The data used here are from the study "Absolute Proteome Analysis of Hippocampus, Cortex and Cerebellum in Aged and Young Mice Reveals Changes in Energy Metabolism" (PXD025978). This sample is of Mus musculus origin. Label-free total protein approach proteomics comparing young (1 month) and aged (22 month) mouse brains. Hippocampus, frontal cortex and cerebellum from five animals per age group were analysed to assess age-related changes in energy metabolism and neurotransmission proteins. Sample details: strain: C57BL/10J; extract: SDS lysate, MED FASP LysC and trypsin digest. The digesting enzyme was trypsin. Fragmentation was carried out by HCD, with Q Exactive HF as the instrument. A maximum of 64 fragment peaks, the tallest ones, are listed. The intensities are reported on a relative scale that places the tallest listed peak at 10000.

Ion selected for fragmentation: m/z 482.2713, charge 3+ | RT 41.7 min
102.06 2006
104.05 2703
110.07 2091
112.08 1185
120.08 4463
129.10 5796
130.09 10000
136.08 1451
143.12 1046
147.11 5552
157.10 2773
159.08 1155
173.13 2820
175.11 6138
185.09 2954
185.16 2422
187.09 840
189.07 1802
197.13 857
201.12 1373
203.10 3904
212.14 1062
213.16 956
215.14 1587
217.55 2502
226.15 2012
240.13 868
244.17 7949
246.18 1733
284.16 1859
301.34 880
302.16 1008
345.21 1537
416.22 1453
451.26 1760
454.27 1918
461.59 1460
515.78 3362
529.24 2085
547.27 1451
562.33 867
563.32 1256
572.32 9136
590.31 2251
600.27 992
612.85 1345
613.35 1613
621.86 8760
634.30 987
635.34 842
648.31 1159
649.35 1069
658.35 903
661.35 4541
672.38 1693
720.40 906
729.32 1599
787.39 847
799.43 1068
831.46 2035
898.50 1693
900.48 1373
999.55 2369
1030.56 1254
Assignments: 147.11 = y1 | 244.17 = y2 | 345.21 = y3 | 451.26 = y8 2+ | 1030.56 = y9 | 515.78 = y9 2+ | 572.32 = y10 2+ | 621.86 = y11 2+ | 672.38 = y12 2+ | 203.10 = b2 | 129.10 = y1-H2O | 130.09 = y1-NH3 | 226.15 = y2-H2O | 563.32 = y10-H2O 2+ | 612.85 = y11-H2O 2+ | 185.09 = b2-H2O | 284.16 = b3-H2O | 175.11 = a2 | 173.13 = TV-CO internal | 185.16 = VI-CO internal | 197.13 = IT-H2O internal | 201.12 = TV internal | 213.16 = VI internal | 215.14 = IT internal | 102.06 = imm(E) | 613.35 = y11-H2O 2+ iso1
Plausible peptides:
1. TTVIEGRITETPK (confidence 0.99)
Modifications: none | Chemical formula: C62H109N17O22 | Explained intensity: 59% | Bond coverage: 8 of 12 | Organism: Mus musculus | Measured neutral mass: 1443.792 Da